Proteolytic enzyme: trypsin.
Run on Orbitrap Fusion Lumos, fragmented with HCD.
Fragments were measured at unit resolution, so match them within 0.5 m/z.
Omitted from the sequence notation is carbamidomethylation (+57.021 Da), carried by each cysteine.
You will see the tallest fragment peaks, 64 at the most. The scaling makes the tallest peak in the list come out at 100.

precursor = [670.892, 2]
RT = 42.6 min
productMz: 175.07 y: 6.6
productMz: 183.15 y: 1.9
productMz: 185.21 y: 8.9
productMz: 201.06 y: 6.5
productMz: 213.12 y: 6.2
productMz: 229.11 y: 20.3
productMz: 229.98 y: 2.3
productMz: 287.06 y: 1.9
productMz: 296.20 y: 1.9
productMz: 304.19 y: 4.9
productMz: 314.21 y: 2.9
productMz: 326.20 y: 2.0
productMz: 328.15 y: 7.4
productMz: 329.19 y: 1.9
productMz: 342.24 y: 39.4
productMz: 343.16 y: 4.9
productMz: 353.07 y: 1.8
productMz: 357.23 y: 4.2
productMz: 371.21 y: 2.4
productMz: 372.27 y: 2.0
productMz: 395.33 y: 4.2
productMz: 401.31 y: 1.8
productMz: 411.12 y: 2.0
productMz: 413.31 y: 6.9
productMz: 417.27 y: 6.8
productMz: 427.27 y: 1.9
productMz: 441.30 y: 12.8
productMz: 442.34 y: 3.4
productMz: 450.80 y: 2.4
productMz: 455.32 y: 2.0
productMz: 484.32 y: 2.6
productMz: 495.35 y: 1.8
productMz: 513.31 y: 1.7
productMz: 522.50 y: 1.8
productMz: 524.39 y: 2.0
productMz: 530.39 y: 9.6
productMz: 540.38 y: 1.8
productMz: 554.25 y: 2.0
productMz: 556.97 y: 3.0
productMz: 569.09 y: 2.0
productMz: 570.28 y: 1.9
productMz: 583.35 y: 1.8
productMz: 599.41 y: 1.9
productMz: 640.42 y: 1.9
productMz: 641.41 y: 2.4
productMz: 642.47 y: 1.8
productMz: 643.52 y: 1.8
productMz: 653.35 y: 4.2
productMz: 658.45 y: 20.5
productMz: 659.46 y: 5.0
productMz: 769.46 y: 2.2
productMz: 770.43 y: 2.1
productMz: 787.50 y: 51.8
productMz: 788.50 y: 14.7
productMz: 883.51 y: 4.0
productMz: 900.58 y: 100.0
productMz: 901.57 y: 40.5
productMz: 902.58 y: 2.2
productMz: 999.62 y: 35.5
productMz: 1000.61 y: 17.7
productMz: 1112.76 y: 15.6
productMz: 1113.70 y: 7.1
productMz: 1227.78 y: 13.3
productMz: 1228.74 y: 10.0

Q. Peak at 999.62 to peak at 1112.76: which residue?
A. The observed gap, 113.14, agrees with the residue mass of leucine or isoleucine (L/I), 113.08.

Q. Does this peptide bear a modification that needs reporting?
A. Negative.

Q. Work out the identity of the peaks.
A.
175.07	y1 +R
304.19	y2 +E
417.27	y3 +L
530.39	y4 +L
658.45	y5 +Q
787.50	y6 +E
900.58	y7 +I
450.80	y7^2
999.62	y8 +V
1112.76	y9 +L
556.97	y9^2
1227.78	y10 +D
229.11	b2 +ID
342.24	b3 +L
441.30	b4 +V
641.41	y5-NH3
769.46	y6-H2O
883.51	y7-NH3
201.06	a2
314.21	a3
413.31	a4
442.34	b4 iso1
659.46	y5 iso1
788.50	y6 iso1
901.57	y7 iso1
1000.61	y8 iso1
1113.70	y9 iso1
1228.74	y10 iso1

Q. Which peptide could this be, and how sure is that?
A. IDLVIEQLLER
ID confidence: confident, 99%

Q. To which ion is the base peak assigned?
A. Ion: y7. m/z: 900.58. Corresponds to the last 7 residues (IEQLLER), charge 1+.

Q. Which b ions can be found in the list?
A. b2, b3 and b4.

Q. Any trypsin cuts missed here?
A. No.

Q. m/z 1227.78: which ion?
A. It is y10 at m/z 1227.78: the last 10 residues (DLVIEQLLER), charge 1+.